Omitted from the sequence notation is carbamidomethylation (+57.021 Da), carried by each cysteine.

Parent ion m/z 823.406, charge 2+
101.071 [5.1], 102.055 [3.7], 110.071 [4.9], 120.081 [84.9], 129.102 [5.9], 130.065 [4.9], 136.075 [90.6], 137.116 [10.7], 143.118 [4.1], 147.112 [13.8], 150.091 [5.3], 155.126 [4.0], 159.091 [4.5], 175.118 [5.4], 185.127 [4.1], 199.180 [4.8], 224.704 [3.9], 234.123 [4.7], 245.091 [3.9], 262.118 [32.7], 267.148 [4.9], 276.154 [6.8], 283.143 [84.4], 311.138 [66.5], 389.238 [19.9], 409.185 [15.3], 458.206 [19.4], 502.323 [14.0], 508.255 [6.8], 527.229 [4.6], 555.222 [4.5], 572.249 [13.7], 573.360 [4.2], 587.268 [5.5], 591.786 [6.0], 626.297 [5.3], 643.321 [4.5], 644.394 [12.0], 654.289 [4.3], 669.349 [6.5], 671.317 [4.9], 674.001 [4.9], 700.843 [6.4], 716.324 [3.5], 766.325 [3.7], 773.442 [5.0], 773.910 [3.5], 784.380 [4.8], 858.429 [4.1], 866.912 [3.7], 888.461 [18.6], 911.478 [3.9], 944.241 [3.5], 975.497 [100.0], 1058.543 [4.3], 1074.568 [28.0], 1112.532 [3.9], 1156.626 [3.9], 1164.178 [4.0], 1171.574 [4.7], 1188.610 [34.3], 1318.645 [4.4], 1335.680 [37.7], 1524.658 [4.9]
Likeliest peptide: YFFNVSDEAALLEK [high, 99%]
Calculated mass: 1644.8035 Da
Explained intensity: 83%
Backbone bonds with an ion: 12 of 13
Source protein: Integrin alpha-2 (ITGA2, P17301)
Taxon: Homo sapiens
Order taken from the database: Y1-F2
Fragment annotation: y9 at 975.497, imm(Y) at 136.075, imm(F) at 120.081, a2 at 283.143, b2 at 311.138, y12 at 1335.680, y11 at 1188.610, internal FN at 262.118, y10 at 1074.568, y3 at 389.238, b3 at 458.206, y8 at 888.461, internal FFN at 409.185, y4 at 502.323, y1 at 147.112, b4 at 572.249, y6 at 644.394, y2 at 276.154, internal FFNV at 508.255, y1-H2O at 129.102, y7 at 773.442, b5 at 671.317, internal FN-CO at 234.123, y11-NH3 at 1171.574, b4-NH3 at 555.222, a5 at 643.321, y12-NH3 at 1318.645, b5-NH3 at 654.289, y5 at 573.360, internal AL at 185.127, imm(E) at 102.055

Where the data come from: Sample organism: Homo sapiens. The sample: material: cells; strain: 143B.TK- and its rho0 derivative (mixed); method: SILAC labelling, Q Exactive; silac mix: rho0 cells versus parental 143B.TK- cells; fraction: pH 4. The proteins had been digested by trypsin. The peptide ions were fragmented by HCD.